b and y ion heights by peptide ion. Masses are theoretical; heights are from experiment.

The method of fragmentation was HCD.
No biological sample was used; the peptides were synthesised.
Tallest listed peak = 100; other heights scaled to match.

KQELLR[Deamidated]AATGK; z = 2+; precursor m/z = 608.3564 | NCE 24
147.113 (int. 11) "y1"
204.134 (int. 38) "y2"
257.161 (int. 18) "b2"
305.182 (int. 44) "y3"
376.219 (int. 25) "y4"
386.203 (int. 20) "b3"
447.256 (int. 72) "y5"
499.287 (int. 20) "b4"
535.304 (int. 44) "b10^2"
544.309 (int. 69) "y10^2"
604.341 (int. 34) "y6"
612.372 (int. 36) "b5"
717.425 (int. 30) "y7"
769.457 (int. 13) "b6"
830.509 (int. 28) "y8"
840.494 (int. 11) "b7"
911.531 (int. 21) "b8"
959.552 (int. 85) "y9"
1012.579 (int. 18) "b9"
1069.600 (int. 11) "b10"
1087.611 (int. 100) "y10"

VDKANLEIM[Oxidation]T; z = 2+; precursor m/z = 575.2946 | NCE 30
120.066 (int. 23) "y1"
215.103 (int. 13) "b2"
267.101 (int. 100) "y2"
343.198 (int. 9) "b3"
380.185 (int. 28) "y3"
385.706 (int. 17) "b7^2"
414.235 (int. 13) "b4"
442.248 (int. 13) "b8^2"
509.228 (int. 4) "y4"
515.766 (int. 7) "b9^2"
528.278 (int. 16) "b5"
622.312 (int. 4) "y5"
641.362 (int. 27) "b6"
736.355 (int. 3) "y6"
770.404 (int. 59) "b7"
883.488 (int. 58) "b8"
935.487 (int. 6) "y8"
1030.524 (int. 6) "b9"
1050.514 (int. 7) "y9"

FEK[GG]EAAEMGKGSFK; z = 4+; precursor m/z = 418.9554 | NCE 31
147.113 (int. 34) "y1"
260.132 (int. 6) "b3^2"
277.118 (int. 39) "b2"
283.668 (int. 5) "y5^2"
294.181 (int. 11) "y2"
312.179 (int. 21) "y6^2"
377.699 (int. 61) "y7^2"
381.213 (int. 8) "y3"
438.235 (int. 52) "y4"
442.221 (int. 37) "y8^2"
466.234 (int. 9) "y12^3"
477.739 (int. 76) "y9^2"
513.258 (int. 51) "y10^2"
519.256 (int. 9) "b3"
566.330 (int. 13) "y5"
577.779 (int. 26) "y11^2"
623.351 (int. 100) "y6"
719.336 (int. 9) "b5"
754.392 (int. 69) "y7"
883.434 (int. 25) "y8"
954.471 (int. 10) "y9"
1025.508 (int. 7) "y10"

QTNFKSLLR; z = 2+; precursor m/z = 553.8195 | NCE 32
175.119 (int. 47) "y1"
230.114 (int. 14) "b2"
288.203 (int. 11) "y2"
308.711 (int. 3) "y5^2"
344.156 (int. 4) "b3"
382.245 (int. 7) "y6^2"
401.287 (int. 15) "y3"
439.266 (int. 15) "y7^2"
488.319 (int. 100) "y4"
489.790 (int. 25) "y8^2"
491.225 (int. 3) "b4"
616.414 (int. 73) "y5"
763.482 (int. 39) "y6"
877.525 (int. 70) "y7"
932.520 (int. 3) "b8"
978.573 (int. 11) "y8"

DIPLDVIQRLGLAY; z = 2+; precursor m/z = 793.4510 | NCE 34
182.081 (int. 23) "y1"
229.118 (int. 12) "b2"
253.118 (int. 27) "y2"
326.171 (int. 100) "b3"
366.202 (int. 2) "y3"
423.224 (int. 1) "y4"
439.255 (int. 3) "b4"
536.308 (int. 3) "y5"
610.854 (int. 3) "b11^2"
653.350 (int. 5) "b6"
679.396 (int. 21) "y12^2"
692.409 (int. 24) "y6"
820.468 (int. 46) "y7"
933.552 (int. 71) "y8"
1032.620 (int. 40) "y9"
1050.594 (int. 8) "b9"
1147.647 (int. 86) "y10"
1163.678 (int. 5) "b10"
1220.700 (int. 11) "b11"
1260.731 (int. 28) "y11"
1333.784 (int. 6) "b12"
1357.784 (int. 35) "y12"